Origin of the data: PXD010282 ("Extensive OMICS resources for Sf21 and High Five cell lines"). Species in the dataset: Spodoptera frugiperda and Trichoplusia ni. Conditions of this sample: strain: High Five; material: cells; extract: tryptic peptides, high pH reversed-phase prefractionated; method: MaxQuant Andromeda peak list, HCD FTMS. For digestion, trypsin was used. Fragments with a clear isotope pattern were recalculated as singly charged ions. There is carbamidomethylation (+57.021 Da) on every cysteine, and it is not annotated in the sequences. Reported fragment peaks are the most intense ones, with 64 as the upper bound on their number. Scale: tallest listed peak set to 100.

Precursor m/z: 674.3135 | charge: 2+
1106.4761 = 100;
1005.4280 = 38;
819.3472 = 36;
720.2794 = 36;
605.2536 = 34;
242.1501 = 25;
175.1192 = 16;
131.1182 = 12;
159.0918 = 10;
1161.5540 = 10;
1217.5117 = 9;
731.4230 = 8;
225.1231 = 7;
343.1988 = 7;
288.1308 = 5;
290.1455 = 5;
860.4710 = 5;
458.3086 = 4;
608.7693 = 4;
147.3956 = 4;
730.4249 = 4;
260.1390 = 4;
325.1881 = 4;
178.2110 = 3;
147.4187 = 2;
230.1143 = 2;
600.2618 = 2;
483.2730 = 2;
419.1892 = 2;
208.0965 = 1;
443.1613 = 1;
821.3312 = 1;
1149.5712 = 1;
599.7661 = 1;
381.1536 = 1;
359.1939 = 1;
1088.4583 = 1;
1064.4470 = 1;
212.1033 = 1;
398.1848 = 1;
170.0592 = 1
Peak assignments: {"175.12": "y(1) +R", "290.15": "y(2) +D", "419.19": "y(3) +E", "605.25": "y(5) +GE", "720.28": "y(6) +D", "819.35": "y(7) +V", "1005.43": "y(8) +W", "1106.48": "y(9) +T", "242.15": "b(2) +IQ", "343.20": "b(3) +T", "1088.46": "y(9)-H2O", "1217.51": "y(10)-NH3", "608.77": "y(10)-H2O^2", "225.12": "b(2)-NH3", "325.19": "b(3)-H2O", "212.10": "int QT-H2O", "230.11": "int QT", "159.09": "imm W"}
Possible sequences:
1. IQTWVDGEEDR, probability 0.99
Monoisotopic mass: 1346.6103 Da | Precursor error: +1.6 ppm | Intensity explained: 82% | Bonds covered: 8 of 10 | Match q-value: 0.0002 | Observed mass: 1346.612 Da | Residues the ladder does not order: I1-Q2, G7-E8